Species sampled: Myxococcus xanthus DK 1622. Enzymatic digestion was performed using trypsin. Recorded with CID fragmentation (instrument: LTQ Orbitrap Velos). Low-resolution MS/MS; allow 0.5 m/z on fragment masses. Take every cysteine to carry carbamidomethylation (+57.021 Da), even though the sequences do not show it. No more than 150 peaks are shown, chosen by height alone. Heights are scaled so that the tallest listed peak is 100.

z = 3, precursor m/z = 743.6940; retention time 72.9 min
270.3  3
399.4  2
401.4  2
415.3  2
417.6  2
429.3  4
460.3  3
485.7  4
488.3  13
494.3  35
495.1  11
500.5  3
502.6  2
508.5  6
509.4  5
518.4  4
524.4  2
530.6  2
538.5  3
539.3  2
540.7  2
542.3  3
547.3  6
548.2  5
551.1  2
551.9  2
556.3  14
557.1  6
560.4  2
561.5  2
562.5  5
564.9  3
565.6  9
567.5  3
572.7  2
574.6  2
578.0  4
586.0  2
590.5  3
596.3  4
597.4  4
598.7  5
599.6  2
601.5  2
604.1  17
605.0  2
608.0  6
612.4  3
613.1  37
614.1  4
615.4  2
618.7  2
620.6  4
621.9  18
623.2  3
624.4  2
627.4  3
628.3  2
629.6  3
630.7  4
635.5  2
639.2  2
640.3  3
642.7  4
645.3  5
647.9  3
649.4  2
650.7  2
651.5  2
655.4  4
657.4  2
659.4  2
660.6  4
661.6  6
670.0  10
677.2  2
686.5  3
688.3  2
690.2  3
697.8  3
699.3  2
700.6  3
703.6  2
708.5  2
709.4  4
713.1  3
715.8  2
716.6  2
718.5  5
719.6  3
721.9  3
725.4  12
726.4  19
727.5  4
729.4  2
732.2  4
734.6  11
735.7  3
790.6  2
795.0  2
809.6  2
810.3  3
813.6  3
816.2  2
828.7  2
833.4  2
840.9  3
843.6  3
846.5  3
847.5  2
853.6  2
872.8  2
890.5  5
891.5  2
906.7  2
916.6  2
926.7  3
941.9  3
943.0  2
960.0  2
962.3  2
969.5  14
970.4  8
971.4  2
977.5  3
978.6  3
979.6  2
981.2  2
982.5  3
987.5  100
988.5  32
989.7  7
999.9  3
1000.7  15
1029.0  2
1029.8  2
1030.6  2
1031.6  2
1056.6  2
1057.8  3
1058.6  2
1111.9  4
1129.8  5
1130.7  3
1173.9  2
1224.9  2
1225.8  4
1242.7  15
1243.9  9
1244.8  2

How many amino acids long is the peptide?
Residues: 21.

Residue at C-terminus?
R, that is, arginine.

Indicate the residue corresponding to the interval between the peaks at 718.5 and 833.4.
gap=114.9; residue=aspartate (D); residue mass=115.0

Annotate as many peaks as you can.
y4 460.3; y10 2+ 494.3; y5-H2O or b10-H2O 2+ 556.3; b10 2+ 565.6; b11-H2O 2+ 613.1; b11 2+ 621.9; y7 718.5; y8 833.4; y9 890.5; y9 isotope 891.5; y10-H2O 969.5; y10-H2O isotope 970.4; y10 987.5; y10 isotope 988.5; a9 1000.7; b11 1242.7; b11 isotope 1243.9

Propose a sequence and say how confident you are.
{"LGWFHQTASTLPGDGSNLGDR": "confident"}

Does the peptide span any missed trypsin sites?
No, none.